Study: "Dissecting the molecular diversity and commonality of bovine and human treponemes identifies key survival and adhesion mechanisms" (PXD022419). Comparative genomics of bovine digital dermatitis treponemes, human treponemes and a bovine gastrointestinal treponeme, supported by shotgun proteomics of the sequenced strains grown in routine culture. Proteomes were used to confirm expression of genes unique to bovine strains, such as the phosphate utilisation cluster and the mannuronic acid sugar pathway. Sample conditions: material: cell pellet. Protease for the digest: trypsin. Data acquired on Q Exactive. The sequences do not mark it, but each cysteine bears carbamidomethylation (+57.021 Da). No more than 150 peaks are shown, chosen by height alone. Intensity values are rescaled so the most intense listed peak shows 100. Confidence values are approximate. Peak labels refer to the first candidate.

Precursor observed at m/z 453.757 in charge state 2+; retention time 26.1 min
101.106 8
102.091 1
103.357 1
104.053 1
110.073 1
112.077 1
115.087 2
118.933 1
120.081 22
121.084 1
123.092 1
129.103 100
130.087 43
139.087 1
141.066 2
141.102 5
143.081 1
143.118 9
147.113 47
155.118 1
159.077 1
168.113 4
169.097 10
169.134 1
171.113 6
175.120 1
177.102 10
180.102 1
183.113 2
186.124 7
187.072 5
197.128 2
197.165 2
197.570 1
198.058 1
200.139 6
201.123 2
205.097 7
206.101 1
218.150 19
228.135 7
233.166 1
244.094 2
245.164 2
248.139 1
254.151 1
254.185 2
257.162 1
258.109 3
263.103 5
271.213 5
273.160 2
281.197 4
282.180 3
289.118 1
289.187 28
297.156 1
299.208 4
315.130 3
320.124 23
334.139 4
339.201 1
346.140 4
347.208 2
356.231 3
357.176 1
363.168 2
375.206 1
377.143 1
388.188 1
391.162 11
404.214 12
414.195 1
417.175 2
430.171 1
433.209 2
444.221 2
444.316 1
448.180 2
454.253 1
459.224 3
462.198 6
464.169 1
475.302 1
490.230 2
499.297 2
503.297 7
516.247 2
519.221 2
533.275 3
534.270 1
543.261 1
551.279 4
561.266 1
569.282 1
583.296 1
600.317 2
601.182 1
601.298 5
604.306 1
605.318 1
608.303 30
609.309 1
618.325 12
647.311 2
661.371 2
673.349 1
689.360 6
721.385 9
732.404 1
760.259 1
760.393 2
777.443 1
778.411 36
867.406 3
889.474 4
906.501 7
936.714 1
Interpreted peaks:
ion	m/z
y_1	147.113
y_2	218.150
y_3	289.187
y_4	404.214
y_5	551.279
y_6	608.303
y_7	721.385
y_8	778.411
b_2	186.124
b_3	299.208
b_4	356.231
b_5	503.297
b_6	618.325
b_7	689.360
b_8	760.393
y_1-H2O	129.103
y_1-NH3	130.087
y_2-H2O	200.139
y_2-NH3	201.123
y_5-H2O	533.275
b_2-H2O	168.113
b_2-NH3	169.097
b_3-H2O	281.197
b_3-NH3	282.180
b_4-NH3	339.201
b_6-H2O	600.317
b_6-NH3	601.298
a_1	101.106
a_3	271.213
a_5	475.302
a_7	661.371
a_8	732.404
parent	906.501
int. AA-CO	115.087
int. AA	143.081
int. GI-CO	143.118
int. DA-CO	159.077
int. GI	171.113
int. GF-CO	177.102
int. DA	187.072
int. GF	205.097
int. GIG	228.135
int. DAA	258.109
int. FD	263.103
int. GFD	320.124
int. FDA	334.139
int. GIGF	375.206
int. GFDA	391.162
int. IGFD	433.209
imm. F	120.081
imm. F 13C	121.084
int. GF 13C	206.101
y_6 13C	609.309
Matches:
1. KGIGFDAAK (confident, 99%)
Modifications: none
Calculated monoisotopic mass: 905.4971 Da
Share of listed intensity explained: 84%
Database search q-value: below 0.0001
Neutral mass: 905.499 Da